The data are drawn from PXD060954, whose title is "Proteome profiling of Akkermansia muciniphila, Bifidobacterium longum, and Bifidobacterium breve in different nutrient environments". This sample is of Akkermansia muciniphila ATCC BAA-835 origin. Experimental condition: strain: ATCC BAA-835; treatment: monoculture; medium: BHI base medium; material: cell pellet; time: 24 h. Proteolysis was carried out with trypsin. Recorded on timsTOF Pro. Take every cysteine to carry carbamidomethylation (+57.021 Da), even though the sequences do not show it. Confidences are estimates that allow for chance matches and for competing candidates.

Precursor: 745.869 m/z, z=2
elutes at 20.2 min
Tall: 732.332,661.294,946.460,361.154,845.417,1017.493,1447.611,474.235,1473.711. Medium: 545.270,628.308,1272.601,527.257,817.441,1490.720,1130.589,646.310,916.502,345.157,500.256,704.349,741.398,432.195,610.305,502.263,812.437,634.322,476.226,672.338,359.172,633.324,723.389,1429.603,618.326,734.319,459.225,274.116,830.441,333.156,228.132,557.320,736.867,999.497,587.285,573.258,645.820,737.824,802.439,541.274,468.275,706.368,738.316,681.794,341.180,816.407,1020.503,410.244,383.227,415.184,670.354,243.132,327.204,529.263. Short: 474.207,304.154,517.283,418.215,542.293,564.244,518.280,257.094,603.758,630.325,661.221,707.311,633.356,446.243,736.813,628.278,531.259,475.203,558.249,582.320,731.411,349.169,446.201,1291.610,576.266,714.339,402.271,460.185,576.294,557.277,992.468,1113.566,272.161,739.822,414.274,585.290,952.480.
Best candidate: SLCLATLAPMEER
Est. probability: 0.99
Chemical formula: C62H107N17O21S2; Calculated monoisotopic mass: 1489.7269 Da; Explained intensity: 56%; Cleavages seen: 8 of 12; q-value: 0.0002; Precursor neutral mass: 1489.723 Da; Cleavage: one end was not made by the enzyme; Order not fixed by the main ion series: S1-L2, M10-R13
Peaks accounted for:
333.156,a3
345.157,int CLA
361.154,b3
383.227,int TLAP
446.243,a4
474.235,b4
500.256,y9-H2O^2
527.257,b5-H2O
545.270,b5
557.277,y10-NH3^2
564.244,y4
618.326,a6
628.308,b6-H2O
645.820,y11^2
646.310,b6
661.294,y5
732.332,y6
736.867,parent-H2O^2
741.398,b7-H2O
812.437,b8-H2O
830.441,b8
845.417,y7
946.460,y8
999.497,y9-H2O
1017.493,y9
1113.566,y10-NH3
1130.589,y10
1272.601,y11-H2O
1490.720,parent